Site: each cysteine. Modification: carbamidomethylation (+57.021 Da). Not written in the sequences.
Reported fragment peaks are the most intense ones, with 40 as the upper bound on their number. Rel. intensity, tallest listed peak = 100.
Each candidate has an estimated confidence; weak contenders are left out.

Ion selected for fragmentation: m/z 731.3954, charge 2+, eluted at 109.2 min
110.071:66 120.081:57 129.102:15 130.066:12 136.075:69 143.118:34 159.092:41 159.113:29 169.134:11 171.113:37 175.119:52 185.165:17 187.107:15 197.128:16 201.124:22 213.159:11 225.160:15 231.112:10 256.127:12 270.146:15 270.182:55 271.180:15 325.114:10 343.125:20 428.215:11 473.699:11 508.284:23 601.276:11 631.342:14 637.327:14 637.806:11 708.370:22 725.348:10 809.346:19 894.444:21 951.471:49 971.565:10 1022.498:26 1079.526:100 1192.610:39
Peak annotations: {"Imm-Y": 136.075, "a2": 143.118, "Imm-W": 159.092, "b2": 171.113, "y1": 175.119, "internal LV-CO": 185.165, "internal LV": 213.159, "b3": 270.182, "y2-NH3": 271.180, "y4": 508.284, "y5": 637.327, "y6": 708.370, "y7": 894.444, "y8": 951.471, "y9": 1022.498, "y10": 1079.526, "y11": 1192.610}
Leading candidate: GLVLGAGWAEGYLR - 99%
Modified residues: none
Calculated mass: 1460.7776 Da
Error: -0.9 ppm
Bonds covered: 10 of 13
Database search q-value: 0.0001
Order taken from the database: G1-L2, G11-L13

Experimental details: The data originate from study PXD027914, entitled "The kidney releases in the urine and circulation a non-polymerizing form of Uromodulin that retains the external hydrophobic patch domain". Species sampled: Homo sapiens. Sample conditions: material: urine; method: Orbitrap Exploris 480, FAIMS 3 compensation voltages, 180 min gradient. Protein digestion was performed with trypsin. These are HCD spectra.